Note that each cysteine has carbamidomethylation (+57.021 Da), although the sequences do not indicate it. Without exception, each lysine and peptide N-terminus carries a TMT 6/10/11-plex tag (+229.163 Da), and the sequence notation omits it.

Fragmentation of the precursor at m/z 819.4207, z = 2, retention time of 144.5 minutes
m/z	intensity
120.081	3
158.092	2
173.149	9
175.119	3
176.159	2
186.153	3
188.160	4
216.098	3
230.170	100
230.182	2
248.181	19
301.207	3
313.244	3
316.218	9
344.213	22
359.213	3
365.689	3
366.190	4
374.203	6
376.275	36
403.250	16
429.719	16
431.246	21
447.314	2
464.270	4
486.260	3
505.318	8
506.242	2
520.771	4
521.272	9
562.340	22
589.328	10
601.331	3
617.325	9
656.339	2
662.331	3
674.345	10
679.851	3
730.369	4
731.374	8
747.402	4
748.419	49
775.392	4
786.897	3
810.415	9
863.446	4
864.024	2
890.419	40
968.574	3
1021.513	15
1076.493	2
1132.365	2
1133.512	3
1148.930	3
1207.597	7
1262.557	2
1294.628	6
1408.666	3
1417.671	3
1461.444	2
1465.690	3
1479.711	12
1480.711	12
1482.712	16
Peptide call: NSWGTDWGEK
Confidence in the match: high, 99%
Molecular formula: C68[13C]8H110N16[15N]2O22; Error: +1.1 ppm; Explained intensity: 68%; Bonds covered: 9 of 9; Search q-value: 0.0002; Neutral mass: 1636.827 Da; Residues the ladder does not order: none
Labelled peaks:
y1 +K: 376.275
y2 +E: 505.318
y3 +G: 562.340
y4 +W: 748.419
y5 +D: 863.446
y7 +GT: 1021.513
y8 +W: 1207.597
y9 +S: 1294.628
b1 +N: 344.213
b2 +S: 431.246
b3 +W: 617.325
b4 +G: 674.345
b5 +T: 775.392
b6 +D: 890.419
b7 +W: 1076.493
b8 +G: 1133.512
b9 +E: 1262.557
b4-H2O: 656.339
a1: 316.218
a2: 403.250
a3: 589.328
a5: 747.402
precursor-H2O++: 810.415
intact tag: 230.170

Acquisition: The origin of the sample is Homo sapiens. Sample conditions: material: lung tissue; clinical group: never-smoker lung adenocarcinoma without EGFR or ALK alteration; extract: tryptic peptides, high-pH reversed-phase fraction, global proteome; fraction: 17. Proteolytic enzyme: trypsin. Measured on Q Exactive (HCD).